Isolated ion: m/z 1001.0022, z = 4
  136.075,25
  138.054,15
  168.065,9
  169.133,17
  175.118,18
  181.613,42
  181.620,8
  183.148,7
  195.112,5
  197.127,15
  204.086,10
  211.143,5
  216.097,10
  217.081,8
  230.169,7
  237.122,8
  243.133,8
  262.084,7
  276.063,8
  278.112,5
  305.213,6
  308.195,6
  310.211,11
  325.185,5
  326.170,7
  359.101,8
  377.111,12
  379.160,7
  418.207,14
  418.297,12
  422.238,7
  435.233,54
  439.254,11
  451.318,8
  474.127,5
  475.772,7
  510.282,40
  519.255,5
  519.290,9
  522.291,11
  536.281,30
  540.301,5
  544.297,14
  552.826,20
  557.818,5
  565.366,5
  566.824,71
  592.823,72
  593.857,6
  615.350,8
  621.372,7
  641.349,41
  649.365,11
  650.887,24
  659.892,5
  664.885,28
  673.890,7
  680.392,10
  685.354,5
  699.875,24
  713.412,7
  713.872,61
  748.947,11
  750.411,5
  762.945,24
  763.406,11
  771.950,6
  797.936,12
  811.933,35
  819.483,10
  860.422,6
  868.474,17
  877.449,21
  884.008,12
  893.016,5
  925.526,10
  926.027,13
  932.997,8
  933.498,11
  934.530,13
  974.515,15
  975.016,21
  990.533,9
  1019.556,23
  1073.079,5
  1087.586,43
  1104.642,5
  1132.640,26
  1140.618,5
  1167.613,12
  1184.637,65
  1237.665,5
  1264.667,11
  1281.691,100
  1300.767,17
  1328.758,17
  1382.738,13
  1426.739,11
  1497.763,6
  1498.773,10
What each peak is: {"175.118": "y1 +R", "435.233": "y3 +PY", "536.281": "y4 +T", "649.365": "y5 +L", "325.185": "y5(2+)", "763.406": "y6 +N", "877.449": "y7 +N", "990.533": "y8 +L", "1087.586": "y9 +P", "544.297": "y9(2+)", "1184.637": "y10 +P", "592.823": "y10(2+)", "1281.691": "y11 +P", "641.349": "y11(2+)", "1382.738": "y12 +T", "1497.763": "y13 +D", "418.297": "b1 +(+304.21)-L", "565.366": "b2 +F", "680.392": "b3 +D", "475.772": "b5(2+) +RN", "1426.739": "b9", "713.872": "b9(2+)", "811.933": "b11(2+) +PV", "868.474": "b12(2+) +L", "932.997": "b13(2+) +E", "418.207": "y3-NH3", "519.255": "y4-NH3", "860.422": "y7-NH3", "1167.613": "y10-NH3", "1264.667": "y11-NH3", "1019.556": "b6-H3PO4", "510.282": "b6-H3PO4(2+)", "1132.640": "b7-H3PO4", "566.824": "b7-H3PO4(2+)", "615.350": "b8-H3PO4(2+)", "1328.758": "b9-H3PO4", "664.885": "b9-H3PO4(2+)", "713.412": "b10-H3PO4(2+)", "762.945": "b11-H3PO4(2+)", "884.008": "b13-H3PO4(2+)", "934.530": "b14-H3PO4(2+)", "974.515": "b14-H2O(2+)", "1073.079": "b16-H3PO4(2+)", "169.133": "internal-PV-CO", "183.148": "internal-LP-CO", "195.112": "internal-PP", "197.127": "internal-PV", "211.143": "internal-LP", "216.097": "internal-NT", "217.081": "internal-DT", "243.133": "internal-LE", "262.084": "internal-TC(+57.02)", "276.063": "internal-C(+57.02)D", "278.112": "internal-YN", "308.195": "internal-PPL", "310.211": "internal-LPV", "359.101": "internal-TC(+57.02)D-H2O", "377.111": "internal-TC(+57.02)D", "379.160": "internal-TYN", "422.238": "internal-PPLN", "439.254": "internal-PVLE", "519.290": "internal-PPPLN", "540.301": "internal-PVLET", "136.075": "immonium Y", "305.213": "cleaved tag", "933.498": "b13(2+)+i", "975.016": "b14-H2O(2+)+i", "1498.773": "y13+i"}
Potential peptides:
#1 (+304.21)-LFDRNS(+79.97)LPVPVLETYNTC(+57.02)DTPPPLNNLTPYR (very strong, 99%)
Theoretical neutral mass: 3999.9766 Da; Intensity explained: 79%; Bonds covered: 20 of 30; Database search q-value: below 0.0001; From protein: Actin-binding protein WASF2 (WASF2, Q9Y6W5); Location: 110-140

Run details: The material is from Homo sapiens. Sample conditions: strain: RPE1; material: cells; tmt mix: wild type and Cdh1 mutant, barasertib and untreated. Digestion was done with trypsin. Instrument: Orbitrap Eclipse, HCD.